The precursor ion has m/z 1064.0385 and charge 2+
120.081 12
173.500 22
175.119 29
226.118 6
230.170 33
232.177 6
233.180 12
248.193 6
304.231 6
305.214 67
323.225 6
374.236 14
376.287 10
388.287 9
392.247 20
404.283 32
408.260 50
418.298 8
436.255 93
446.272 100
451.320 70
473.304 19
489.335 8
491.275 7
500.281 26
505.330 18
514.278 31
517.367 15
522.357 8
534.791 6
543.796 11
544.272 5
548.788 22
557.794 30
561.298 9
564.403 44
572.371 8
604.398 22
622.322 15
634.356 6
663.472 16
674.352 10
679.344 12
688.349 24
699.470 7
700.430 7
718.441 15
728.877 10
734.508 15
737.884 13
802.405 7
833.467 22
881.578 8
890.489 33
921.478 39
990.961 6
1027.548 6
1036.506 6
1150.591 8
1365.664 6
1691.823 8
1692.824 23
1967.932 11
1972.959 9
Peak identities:
175.12: y1+ +R
446.27: y4+ +TGL
561.30: y5+ +D
921.48: y8+ +NVF
1036.51: y9+ +D
1365.66: y12+ +SEL
1691.82: y15+ +PTQ
436.26: b1+ +(+304.21)-M
634.36: b3+ +PT
544.27: y5-NH3+
408.26: a1+
120.08: immonium F
305.21: intact tag
Peptide call: (+304.21)-MPTQSELDNVFDTGLR
Match confidence: very high, 99%
Competing matches: none
Mods: a TMTpro tag on the N-terminus; Molecular formula: C85[13C]7H148N22[15N]2O31S; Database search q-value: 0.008; Source protein: Autophagy-related protein 101 (Atg101, Q6AY69)

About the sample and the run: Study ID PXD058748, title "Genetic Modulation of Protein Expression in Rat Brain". Species of origin: Rattus norvegicus. Conditions of this sample: material: whole brain. Proteolysis was carried out with trypsin. MS2 spectra: HCD, acquired on Orbitrap Fusion.